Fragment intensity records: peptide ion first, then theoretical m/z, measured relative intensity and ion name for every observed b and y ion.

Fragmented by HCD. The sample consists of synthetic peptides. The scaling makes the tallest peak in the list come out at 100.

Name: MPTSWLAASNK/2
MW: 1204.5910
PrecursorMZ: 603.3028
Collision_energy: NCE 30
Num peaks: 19
147.113 12 y1
229.101 14 b2
261.156 8 y2
330.148 18 b3
348.188 18 y3
395.216 2 y7²⁺
417.180 6 b4
419.225 20 y4
489.256 3 y9²⁺
490.262 37 y5
537.783 100 y10²⁺
716.344 3 b6
787.381 2 b7
789.425 31 y7
858.418 6 b8
876.457 50 y8
945.450 4 b9
977.505 60 y9
1074.558 47 y10

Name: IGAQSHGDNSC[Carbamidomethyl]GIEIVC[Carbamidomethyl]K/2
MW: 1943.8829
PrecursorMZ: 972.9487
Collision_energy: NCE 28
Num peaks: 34
147.113 5 y1
242.150 4 b3
307.143 100 y2
370.208 5 b4
406.212 48 y3
519.296 21 y4
592.741 13 b12²⁺
594.299 23 b6
648.339 27 y5
649.283 12 b13²⁺
713.804 70 b14²⁺
744.832 26 y13²⁺
766.348 21 b8
770.346 29 b15²⁺
788.348 17 y14²⁺
818.444 6 y7
819.881 6 b16²⁺
852.377 12 y15²⁺
880.391 7 b9
887.896 11 y16²⁺
899.896 4 b17²⁺
916.407 28 y17²⁺
967.423 13 b10
1065.507 4 y9
1127.453 5 b11
1179.550 22 y10
1184.475 7 b12
1294.577 4 y11
1297.559 20 b13
1351.598 42 y12
1426.602 38 b14
1488.657 22 y13
1539.686 36 b15
1638.754 42 b16

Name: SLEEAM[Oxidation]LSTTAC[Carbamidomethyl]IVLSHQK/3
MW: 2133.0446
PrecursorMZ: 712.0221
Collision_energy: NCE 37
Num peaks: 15
147.113 38 y1
201.123 100 b2
275.171 24 y2
330.166 10 b3
412.230 48 y3
499.262 71 y4
612.346 61 y5
677.281 7 b6
711.415 75 y6
824.499 38 y7
967.471 9 y17²⁺
984.530 36 y8
1055.567 39 y9
1156.614 31 y10
1344.694 34 y12

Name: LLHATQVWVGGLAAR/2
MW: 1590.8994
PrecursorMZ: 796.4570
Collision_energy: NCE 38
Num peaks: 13
175.119 59 y1
364.234 100 b3
435.271 18 b4
487.299 6 y5
544.320 43 y6
643.389 29 y7
664.378 6 b6
683.373 21 y13²⁺
829.468 86 y8
928.536 52 y9
1056.595 29 y10
1157.643 96 y11
1228.680 73 y12

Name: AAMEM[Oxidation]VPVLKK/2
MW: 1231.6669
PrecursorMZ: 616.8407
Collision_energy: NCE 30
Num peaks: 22
143.081 24 b2
147.113 33 y1
274.122 15 b3
275.208 36 y2
388.292 22 y3
403.165 12 b4
415.762 2 y7²⁺
480.283 22 y8²⁺
487.360 2 y4
545.804 100 y9²⁺
550.200 15 b5
581.322 33 y10²⁺
584.413 96 y5
649.268 16 b6
683.481 35 y6
746.321 3 b7
830.517 45 y7
845.390 6 b8
958.474 7 b9
959.559 55 y8
1086.569 2 b10
1090.600 28 y9

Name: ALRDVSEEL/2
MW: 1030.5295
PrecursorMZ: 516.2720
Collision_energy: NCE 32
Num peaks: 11
132.102 46 y1
261.145 5 y2
321.682 2 b6²⁺
341.230 4 b3
386.203 2 b7²⁺
456.257 13 b4
555.325 22 b5
642.357 29 b6
771.400 100 b7
847.416 4 y7
900.442 71 b8

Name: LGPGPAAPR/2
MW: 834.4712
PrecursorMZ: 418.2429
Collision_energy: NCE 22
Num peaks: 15
171.113 4 b2
175.119 1 y1
256.153 6 y5²⁺
268.166 1 b3
272.172 2 y2
284.664 1 y6²⁺
325.187 6 b4
333.190 100 y7²⁺
343.209 1 y3
361.701 24 y8²⁺
493.277 1 b6
511.299 13 y5
568.320 8 y6
665.373 5 y7
722.394 5 y8

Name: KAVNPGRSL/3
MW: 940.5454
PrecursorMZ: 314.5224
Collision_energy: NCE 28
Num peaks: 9
132.102 2 y1
200.139 11 b2
219.134 4 y2
265.158 72 y5²⁺
299.208 29 b3
375.235 8 y3
413.251 6 b4
432.257 100 y4
529.309 60 y5

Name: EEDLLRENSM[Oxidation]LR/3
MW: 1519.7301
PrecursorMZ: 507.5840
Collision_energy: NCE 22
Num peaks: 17
175.119 1 y1
259.092 3 b2
261.639 2 y4²⁺
288.203 2 y2
318.660 1 y5²⁺
374.119 1 b3
435.238 3 y3
443.219 1 b7²⁺
461.232 61 y7²⁺
487.203 1 b4
517.774 100 y8²⁺
522.270 9 y4
574.316 19 y9²⁺
631.830 56 y10²⁺
636.313 4 y5
696.351 4 y11²⁺
765.356 4 y6

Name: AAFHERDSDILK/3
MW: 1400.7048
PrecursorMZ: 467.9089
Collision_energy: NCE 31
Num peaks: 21
143.081 17 b2
147.113 55 y1
187.144 1 y3²⁺
260.197 23 y2
290.150 1 b3
373.281 17 y3
414.193 4 b7²⁺
457.709 1 b8²⁺
488.259 16 y8²⁺
515.223 100 b9²⁺
556.788 51 y9²⁺
571.765 16 b10²⁺
575.340 4 y5
628.307 3 b11²⁺
630.323 56 y10²⁺
665.841 20 y11²⁺
712.353 1 b6
846.468 2 y7
975.511 2 y8
1029.438 19 b9
1142.522 7 b10

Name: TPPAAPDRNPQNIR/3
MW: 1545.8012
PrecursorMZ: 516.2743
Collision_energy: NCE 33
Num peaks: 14
175.119 4 y1
199.108 8 b2
296.160 1 b3
314.182 1 y5²⁺
367.198 1 b4
438.235 1 b5
449.254 5 y7²⁺
555.294 8 y9²⁺
590.813 8 y10²⁺
626.331 14 y11²⁺
627.357 3 y5
674.858 100 y12²⁺
723.384 3 y13²⁺
741.400 1 y6